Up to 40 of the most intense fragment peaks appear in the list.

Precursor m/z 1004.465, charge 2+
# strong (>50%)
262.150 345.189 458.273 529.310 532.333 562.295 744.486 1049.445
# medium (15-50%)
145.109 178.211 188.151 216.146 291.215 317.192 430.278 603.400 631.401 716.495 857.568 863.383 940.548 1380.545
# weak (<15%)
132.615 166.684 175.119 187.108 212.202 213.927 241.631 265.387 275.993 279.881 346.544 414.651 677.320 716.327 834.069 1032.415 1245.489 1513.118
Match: [iTRAQ4plex]-AELAVSEDGEGEDVSNSR
Certainty: 0.99
Alternative assignments: none found
Modifications: an iTRAQ 4-plex tag on the N-terminus; Elemental formula: C77[13C]3H130N23[15N]O36; Theoretical neutral mass: 2006.9151 Da; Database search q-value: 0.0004; Protein: Serine (or cysteine) peptidase inhibitor, clade A (alpha-1 antiproteinase, antitrypsin), member 16 (Serpina16, D3Z660); Position in protein: 353-370; Measured neutral mass: 2006.915 Da
Marked peaks:
| m/z | ion |
|---|---|
| 145.109 | cleaved tag |
| 175.119 | y1 |
| 187.108 | internal VS |
| 188.151 | a1 |
| 216.146 | b1 |
| 262.150 | y2 |
| 317.192 | a2 |
| 345.189 | b2 |
| 430.278 | a3 |
| 458.273 | b3 |
| 529.310 | b4 |
| 562.295 | y5 |
| 677.320 | y6 |
| 863.383 | y8 |
| 1032.415 | y10-17 |
| 1049.445 | y10 |
| 1380.545 | y13 |

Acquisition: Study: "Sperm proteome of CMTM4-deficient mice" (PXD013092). In terms of species, the sample is from Mus musculus. Conditions of this sample: material: sperm; itraq mix: Cmtm4 knockout and wild type. Cleaved with trypsin. The mass spectrometer was Q Exactive.